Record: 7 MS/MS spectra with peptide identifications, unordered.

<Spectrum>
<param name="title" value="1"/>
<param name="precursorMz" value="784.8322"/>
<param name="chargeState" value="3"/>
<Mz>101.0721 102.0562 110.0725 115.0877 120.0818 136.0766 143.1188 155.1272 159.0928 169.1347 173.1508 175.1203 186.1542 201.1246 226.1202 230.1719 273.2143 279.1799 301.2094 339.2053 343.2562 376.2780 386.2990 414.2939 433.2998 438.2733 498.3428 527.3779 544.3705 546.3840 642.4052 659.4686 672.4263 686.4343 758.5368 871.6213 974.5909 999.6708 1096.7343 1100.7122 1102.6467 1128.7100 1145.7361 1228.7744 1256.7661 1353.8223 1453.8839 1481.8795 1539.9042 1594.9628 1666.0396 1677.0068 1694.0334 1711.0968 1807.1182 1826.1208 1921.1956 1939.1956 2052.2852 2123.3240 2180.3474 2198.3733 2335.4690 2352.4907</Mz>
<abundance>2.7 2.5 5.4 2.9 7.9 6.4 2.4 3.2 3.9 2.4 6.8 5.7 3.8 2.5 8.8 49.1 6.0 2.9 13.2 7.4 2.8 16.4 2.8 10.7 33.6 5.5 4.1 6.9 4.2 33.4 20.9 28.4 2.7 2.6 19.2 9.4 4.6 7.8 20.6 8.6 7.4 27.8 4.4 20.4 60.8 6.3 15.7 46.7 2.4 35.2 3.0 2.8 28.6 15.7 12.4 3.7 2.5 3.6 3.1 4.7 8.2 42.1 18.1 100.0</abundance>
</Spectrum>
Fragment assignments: 101.07: imm Q | 102.06: imm E | 226.12: internal QP | 230.17: cleaved tag | 273.21: a1 | 301.21: b1 | 339.21: internal PQL | 376.28: y1 | 386.30: a2 | 414.29: b2 | 433.30: y2 | 438.27: internal PQLV | 527.38: b3 | 546.38: y3 | 642.41: b4 | 659.47: y4 | 758.54: y5 | 871.62: y6 | 999.67: b5 | 1096.73: y8 | 1100.71: a6 | 1128.71: b6 | 1228.77: a7 | 1256.77: b7 | 1353.82: b8 | 1453.88: a9 | 1481.88: b9 | 1594.96: b10 | 1666.04: a11 | 1677.01: b11-NH3 | 1694.03: b11 | 1711.10: y11 | 1807.12: b12 | 1826.12: y12 | 1921.20: y13-H2O | 1939.20: y13 | 2052.29: y14 | 2352.49: p
Candidates, best first:
  [TMT6plex]-ALIDK[TMT6plex]EQPQLVILGK[TMT6plex] [confident, 99%]
Matched intensity: 81%
Bond coverage: 14 of 14

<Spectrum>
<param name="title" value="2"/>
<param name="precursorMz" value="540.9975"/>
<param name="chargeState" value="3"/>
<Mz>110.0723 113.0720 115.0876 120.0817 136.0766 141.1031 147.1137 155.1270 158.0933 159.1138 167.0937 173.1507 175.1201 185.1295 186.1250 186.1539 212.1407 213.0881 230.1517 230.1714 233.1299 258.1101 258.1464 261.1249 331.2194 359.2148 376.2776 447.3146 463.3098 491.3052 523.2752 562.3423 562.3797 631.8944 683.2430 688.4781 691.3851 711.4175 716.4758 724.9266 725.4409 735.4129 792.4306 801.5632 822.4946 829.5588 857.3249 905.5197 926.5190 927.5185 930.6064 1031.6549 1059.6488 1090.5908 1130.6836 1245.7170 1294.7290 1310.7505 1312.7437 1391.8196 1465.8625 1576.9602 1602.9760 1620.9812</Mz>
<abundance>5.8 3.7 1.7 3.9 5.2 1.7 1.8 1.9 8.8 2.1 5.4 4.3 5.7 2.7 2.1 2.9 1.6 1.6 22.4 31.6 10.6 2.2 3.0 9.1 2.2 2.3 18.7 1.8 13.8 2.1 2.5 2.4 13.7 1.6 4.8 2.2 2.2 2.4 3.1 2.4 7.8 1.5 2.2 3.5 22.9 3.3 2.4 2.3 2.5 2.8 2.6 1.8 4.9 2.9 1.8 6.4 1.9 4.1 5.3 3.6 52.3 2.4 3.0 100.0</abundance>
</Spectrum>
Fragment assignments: 230.17: cleaved tag | 331.22: a1 | 359.21: b1 | 376.28: y1 | 491.31: y2 | 562.34: y3 | 631.89: y7^2+ | 688.48: a2 | 691.39: y4 | 716.48: b2 | 792.43: y5 | 801.56: a3 | 829.56: b3 | 905.52: y6 | 930.61: b4 | 1031.65: a5 | 1059.65: b5 | 1130.68: b6 | 1245.72: b7 | 1620.98: p
Candidates, best first:
  [TMT6plex]-EK[TMT6plex]LTEADK[TMT6plex] [fairly confident, 90%]
Matched intensity: 42%
Bond coverage: 7 of 7

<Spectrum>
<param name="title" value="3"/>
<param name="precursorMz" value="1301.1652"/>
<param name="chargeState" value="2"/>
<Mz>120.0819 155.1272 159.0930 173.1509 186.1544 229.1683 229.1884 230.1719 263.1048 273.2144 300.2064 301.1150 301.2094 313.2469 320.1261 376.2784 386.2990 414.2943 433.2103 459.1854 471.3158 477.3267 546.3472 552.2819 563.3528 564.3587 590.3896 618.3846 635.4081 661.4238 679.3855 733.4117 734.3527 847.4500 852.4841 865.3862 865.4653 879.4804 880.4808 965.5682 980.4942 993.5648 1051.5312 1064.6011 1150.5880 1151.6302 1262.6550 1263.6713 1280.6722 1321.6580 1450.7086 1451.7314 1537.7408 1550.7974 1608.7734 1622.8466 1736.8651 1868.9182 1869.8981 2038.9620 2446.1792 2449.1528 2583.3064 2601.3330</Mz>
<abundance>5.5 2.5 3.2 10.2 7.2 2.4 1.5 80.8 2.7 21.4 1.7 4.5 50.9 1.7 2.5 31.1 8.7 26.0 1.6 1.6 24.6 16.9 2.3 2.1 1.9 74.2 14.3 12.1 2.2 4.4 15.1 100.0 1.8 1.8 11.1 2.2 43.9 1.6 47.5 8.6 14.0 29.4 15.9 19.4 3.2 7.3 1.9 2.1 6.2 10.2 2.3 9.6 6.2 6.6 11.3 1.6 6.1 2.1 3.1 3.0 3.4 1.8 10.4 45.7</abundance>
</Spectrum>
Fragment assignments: 120.08: imm F | 159.09: imm W | 230.17: cleaved tag | 263.10: internal FD | 273.21: a1 | 301.12: internal EGN | 301.21: b1 | 320.13: internal GFD | 376.28: y1 | 386.30: a2 | 414.29: b2 | 433.21: internal LGFD | 471.32: b3 | 477.33: y2 | 546.35: y3-H2O | 564.36: y3 | 590.39: a4 | 618.38: b4 | 679.39: y4 | 733.41: b5 | 847.45: y5-H2O | 852.48: a6 | 865.47: y5 | 880.48: b6 | 965.57: a7 | 980.49: y6 | 993.56: b7 | 1051.53: y7 | 1064.60: b8 | 1150.59: y8 | 1151.63: b9 | 1262.66: b10-H2O | 1280.67: b10 | 1321.66: y10 | 1450.71: y11 | 1451.73: b12 | 1537.74: y12 | 1550.80: b13 | 1608.77: y13 | 1736.87: b15 | 1868.92: y15 | 2601.33: p
Candidates, best first:
  [TMT6plex]-ALGFDFIASEGNVADWDSTK[TMT6plex] [confident, 99%]
Matched intensity: 92%
Bond coverage: 18 of 19

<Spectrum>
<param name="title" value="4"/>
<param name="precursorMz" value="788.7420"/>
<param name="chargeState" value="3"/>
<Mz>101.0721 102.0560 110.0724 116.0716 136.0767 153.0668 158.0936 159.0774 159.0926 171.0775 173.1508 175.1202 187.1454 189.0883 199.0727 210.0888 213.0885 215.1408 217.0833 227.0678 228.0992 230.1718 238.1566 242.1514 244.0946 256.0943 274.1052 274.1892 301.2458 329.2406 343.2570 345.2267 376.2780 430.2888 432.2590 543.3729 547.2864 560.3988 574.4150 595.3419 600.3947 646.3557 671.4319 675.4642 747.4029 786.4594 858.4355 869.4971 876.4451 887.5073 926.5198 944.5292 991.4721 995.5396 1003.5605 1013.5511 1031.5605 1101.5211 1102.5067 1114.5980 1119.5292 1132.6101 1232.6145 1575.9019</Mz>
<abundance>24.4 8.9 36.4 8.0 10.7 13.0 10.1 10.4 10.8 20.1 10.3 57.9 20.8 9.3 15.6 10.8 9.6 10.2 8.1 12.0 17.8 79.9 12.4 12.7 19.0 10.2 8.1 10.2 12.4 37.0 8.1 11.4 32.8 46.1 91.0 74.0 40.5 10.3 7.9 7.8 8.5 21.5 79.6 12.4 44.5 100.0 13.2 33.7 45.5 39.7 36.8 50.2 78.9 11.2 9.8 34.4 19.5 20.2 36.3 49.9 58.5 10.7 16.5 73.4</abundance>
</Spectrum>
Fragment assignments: 101.07: imm Q | 102.06: imm E | 158.09: y1-NH3 | 159.08: internal TG | 171.08: internal ST-H2O | 175.12: y1 | 187.15: internal TL-CO | 189.09: internal ST | 199.07: internal DT-H2O | 215.14: internal TL | 217.08: internal DT | 230.17: cleaved tag | 242.15: internal LQ | 244.09: internal QD | 256.09: internal DTG-H2O | 274.11: internal DTG | 274.19: y2 | 301.25: a1 | 329.24: b1 | 345.23: y3 | 430.29: b2 | 432.26: y4 | 543.37: b3 | 547.29: y5 | 646.36: y6 | 671.43: b4 | 747.40: y7 | 786.46: b5 | 858.44: y8-H2O | 869.50: b6-H2O | 876.45: y8 | 887.51: b6 | 926.52: b7-H2O | 944.53: b7 | 991.47: y9 | 1003.56: a8 | 1013.55: b8-H2O | 1031.56: b8 | 1101.52: y10-H2O | 1102.51: y10-NH3 | 1114.60: b9-H2O | 1119.53: y10 | 1132.61: b9 | 1232.61: y11
Candidates, best first:
  [TMT6plex]-VTLQDTGSTLQDETVDSAVR [confident, 99%]
Matched intensity: 82%
Bond coverage: 19 of 19

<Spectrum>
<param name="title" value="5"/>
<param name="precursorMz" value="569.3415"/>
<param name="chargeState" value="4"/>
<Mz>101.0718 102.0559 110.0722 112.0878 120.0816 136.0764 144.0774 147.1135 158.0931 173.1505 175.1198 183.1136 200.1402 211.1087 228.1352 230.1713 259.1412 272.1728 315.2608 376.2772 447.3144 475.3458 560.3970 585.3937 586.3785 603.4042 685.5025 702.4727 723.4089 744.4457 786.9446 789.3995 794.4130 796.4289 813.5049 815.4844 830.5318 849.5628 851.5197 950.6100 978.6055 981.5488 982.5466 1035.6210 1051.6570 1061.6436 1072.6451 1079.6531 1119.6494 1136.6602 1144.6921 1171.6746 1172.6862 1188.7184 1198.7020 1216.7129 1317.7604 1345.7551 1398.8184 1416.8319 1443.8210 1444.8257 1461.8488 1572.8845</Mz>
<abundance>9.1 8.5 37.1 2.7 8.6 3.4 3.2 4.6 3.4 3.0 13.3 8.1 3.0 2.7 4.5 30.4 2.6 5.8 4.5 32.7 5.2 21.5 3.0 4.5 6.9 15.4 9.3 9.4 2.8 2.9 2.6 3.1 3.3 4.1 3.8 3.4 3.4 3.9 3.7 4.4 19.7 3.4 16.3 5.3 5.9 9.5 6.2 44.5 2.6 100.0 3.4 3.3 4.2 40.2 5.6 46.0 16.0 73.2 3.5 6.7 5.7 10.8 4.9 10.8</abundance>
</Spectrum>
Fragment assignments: 101.07: imm Q | 102.06: imm E | 110.07: imm H | 136.08: imm Y | 200.14: internal VQ-CO | 228.14: internal VQ | 230.17: cleaved tag | 376.28: y1 | 475.35: y2 | 585.39: y3-H2O | 586.38: y3-NH3 | 603.40: y3 | 702.47: y4 | 786.94: b9^2+ | 813.50: y5-NH3 | 830.53: y5 | 849.56: b3 | 950.61: a4 | 978.61: b4 | 1051.66: a5 | 1061.64: b5-H2O | 1079.65: b5 | 1188.72: a6 | 1198.70: b6-H2O | 1216.71: b6 | 1317.76: a7 | 1345.76: b7 | 1416.83: a8 | 1444.83: b8 | 1572.88: b9
Candidates, best first:
  [TMT6plex]-K[TMT6plex]VYETHEVQVQVK[TMT6plex] [confident, 99%]
Matched intensity: 65%
Bond coverage: 10 of 12

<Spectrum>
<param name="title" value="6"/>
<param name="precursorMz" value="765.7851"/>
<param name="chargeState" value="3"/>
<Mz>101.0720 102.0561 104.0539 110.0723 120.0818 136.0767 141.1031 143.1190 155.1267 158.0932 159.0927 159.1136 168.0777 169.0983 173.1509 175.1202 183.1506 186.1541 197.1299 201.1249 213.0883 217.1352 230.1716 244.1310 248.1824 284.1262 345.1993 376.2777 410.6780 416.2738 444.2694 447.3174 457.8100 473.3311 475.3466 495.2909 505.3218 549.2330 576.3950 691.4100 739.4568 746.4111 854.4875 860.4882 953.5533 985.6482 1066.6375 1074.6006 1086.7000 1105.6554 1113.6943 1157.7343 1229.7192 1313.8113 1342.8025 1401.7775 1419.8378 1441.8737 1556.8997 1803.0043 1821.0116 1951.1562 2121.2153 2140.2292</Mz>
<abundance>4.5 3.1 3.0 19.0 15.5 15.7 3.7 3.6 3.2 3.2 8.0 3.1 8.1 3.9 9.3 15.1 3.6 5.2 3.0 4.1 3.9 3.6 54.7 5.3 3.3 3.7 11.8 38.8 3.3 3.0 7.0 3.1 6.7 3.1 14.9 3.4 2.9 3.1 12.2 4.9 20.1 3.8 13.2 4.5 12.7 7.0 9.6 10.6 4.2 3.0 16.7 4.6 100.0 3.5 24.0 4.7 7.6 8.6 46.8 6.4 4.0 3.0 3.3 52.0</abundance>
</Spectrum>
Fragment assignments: 102.06: imm E | 136.08: imm Y | 201.12: internal TV | 230.17: cleaved tag | 345.20: b1 | 376.28: y1 | 416.27: a2 | 444.27: b2 | 457.81: b4^2+ | 475.35: y2 | 576.40: y3 | 739.46: y4 | 854.49: y5 | 860.49: b11^2+ | 953.55: y6 | 985.65: b5 | 1066.64: y7 | 1229.72: b7 | 1342.80: b8 | 1441.87: b9 | 1556.90: b10 | 1803.00: b12-H2O | 1821.01: b12 | 1951.16: y13
Candidates, best first:
  [TMT6plex]-DVLK[TMT6plex]AEDIVDYTVK[TMT6plex] [confident, 99%]
Matched intensity: 61%
Bond coverage: 11 of 13

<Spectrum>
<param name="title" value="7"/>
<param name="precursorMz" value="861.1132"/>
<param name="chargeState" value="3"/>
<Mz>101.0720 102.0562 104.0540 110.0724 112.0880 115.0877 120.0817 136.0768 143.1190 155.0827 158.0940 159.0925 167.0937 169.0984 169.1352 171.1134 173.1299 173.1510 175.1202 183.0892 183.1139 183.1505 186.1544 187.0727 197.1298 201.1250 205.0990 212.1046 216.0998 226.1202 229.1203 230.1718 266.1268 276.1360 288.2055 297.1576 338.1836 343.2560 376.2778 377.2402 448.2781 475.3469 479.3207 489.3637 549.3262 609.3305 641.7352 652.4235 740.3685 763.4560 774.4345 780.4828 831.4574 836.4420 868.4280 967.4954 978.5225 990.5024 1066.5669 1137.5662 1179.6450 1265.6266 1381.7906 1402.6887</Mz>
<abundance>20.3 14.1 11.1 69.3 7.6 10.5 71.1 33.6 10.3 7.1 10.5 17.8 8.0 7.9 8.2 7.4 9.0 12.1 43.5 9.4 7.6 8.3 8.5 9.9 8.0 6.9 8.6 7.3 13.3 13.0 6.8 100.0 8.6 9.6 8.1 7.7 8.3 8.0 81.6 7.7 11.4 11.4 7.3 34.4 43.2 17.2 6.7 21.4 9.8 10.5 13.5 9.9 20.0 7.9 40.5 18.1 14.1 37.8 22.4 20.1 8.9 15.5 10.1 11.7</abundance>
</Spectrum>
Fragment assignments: 101.07: imm Q | 102.06: imm E | 104.05: imm M | 110.07: imm H | 112.09: imm R-NH3 | 120.08: imm F | 136.08: imm Y | 158.09: y1-NH3 | 175.12: y1 | 201.13: internal VE-CO | 226.12: internal PQ | 229.12: internal VE | 230.17: cleaved tag | 266.13: internal HQ | 276.14: internal QF | 297.16: internal PQA | 338.18: y2 | 377.24: b1 | 609.33: b3 | 740.37: b4 | 836.44: b12-NH3^2+ | 868.43: b5 | 967.50: b6 | 990.50: y8 | 1066.57: b7 | 1137.57: y9 | 1179.65: b8 | 1265.63: y10 | 1402.69: y11
Candidates, best first:
  [TMT6plex]-FTMMQVVLHQFPQAQVEYR [confident, 99%]
Matched intensity: 57%
Bond coverage: 12 of 18

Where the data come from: Species sampled: Cupriavidus necator H16. Cleavage enzyme: trypsin. The instrument used was Q Exactive. Note that fragments of known charge are reported as if singly charged.